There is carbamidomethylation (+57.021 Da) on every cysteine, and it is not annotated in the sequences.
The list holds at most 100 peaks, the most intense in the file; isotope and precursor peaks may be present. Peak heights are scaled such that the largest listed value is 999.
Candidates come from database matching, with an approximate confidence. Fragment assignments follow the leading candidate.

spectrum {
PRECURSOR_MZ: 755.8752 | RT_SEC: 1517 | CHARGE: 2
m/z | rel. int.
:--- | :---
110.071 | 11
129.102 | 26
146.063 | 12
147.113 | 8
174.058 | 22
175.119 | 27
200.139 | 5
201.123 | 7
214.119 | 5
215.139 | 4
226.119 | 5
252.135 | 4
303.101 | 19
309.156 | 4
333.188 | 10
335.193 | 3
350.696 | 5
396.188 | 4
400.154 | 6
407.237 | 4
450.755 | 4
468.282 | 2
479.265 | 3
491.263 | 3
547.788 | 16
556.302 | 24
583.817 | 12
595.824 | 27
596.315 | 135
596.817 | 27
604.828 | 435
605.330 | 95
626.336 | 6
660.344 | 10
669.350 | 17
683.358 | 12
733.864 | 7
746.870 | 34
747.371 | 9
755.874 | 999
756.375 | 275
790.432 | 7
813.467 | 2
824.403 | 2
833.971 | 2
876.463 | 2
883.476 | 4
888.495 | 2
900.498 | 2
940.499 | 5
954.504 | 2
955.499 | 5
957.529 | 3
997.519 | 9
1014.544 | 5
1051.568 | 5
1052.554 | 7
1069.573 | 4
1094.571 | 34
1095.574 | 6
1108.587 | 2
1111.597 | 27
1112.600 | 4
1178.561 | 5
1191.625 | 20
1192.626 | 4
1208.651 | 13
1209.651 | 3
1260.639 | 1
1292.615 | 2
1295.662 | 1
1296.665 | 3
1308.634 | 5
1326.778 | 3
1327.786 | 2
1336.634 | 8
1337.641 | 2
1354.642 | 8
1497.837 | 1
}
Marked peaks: 175.119 y1 +R; 333.188 y3 +GT; 350.696 y7^2; 813.467 y8 +L; 407.237 y8^2; 900.498 y9 +S; 450.755 y9^2; 957.529 y10 +G; 479.265 y10^2; 1014.544 y11 +G; 1111.597 y12 +P; 556.302 y12^2; 1208.651 y13 +P; 604.828 y13^2; 669.350 y14^2 +E; 174.058 b1 +(ac)-M; 303.101 b2 +E; 400.154 b3 +P; 1178.561 b12; 1336.634 b14 +GT; 626.336 y6-NH3; 683.358 y7-NH3; 883.476 y9-NH3; 940.499 y10-NH3; 997.519 y11-NH3; 1094.571 y12-NH3; 547.788 y12-NH3^2; 1191.625 y13-NH3; 595.824 y13-H2O^2; 596.315 y13-NH3^2; 660.344 y14-H2O^2; 146.063 a1; 1308.634 a14; 746.870 parent-H2O^2; 755.874 parent^2; 201.123 internal SL; 252.135 internal PPG; 309.156 internal PPGG; 396.188 internal PPGGS; 596.817 y13-NH3^2+i; 605.330 y13^2+i; 747.371 parent-H2O^2+i; 756.375 parent^2+i; 1095.574 y12-NH3+i; 1112.600 y12+i; 1192.626 y13-NH3+i; 1209.651 y13+i; 1337.641 b14+i
Sequences that fit:
- (ac)-MEPPGGSLGPGRGTR [very high]
Mods: acetylation on the N-terminus | Chemical formula: C62H103N21O21S | Calculated monoisotopic mass: 1509.7358 Da | Error: +0.0 ppm | Bond coverage: 10 of 14 | From protein: Protein diaphanous homolog 1 (DIAPH1, O60610) | Protein's organism: Homo sapiens | Precursor neutral mass: 1509.736 Da | Residues whose order the peaks leave open: G9-R12, G13-T14

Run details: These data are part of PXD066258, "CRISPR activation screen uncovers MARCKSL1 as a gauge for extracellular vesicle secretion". This one is from Homo sapiens. The study asks how cells balance plasma membrane budding and late endosome fusion in extracellular vesicle release, following up a CRISPRa screen that identified MARCKSL1 as a regulator of CD63 surface display. These runs are gel bands from TurboID proximity biotinylation pull-downs used to find MARCKSL1 interaction partners in human cells. The peptides come from proteins digested with trypsin. For these spectra the fragmentation method was HCD.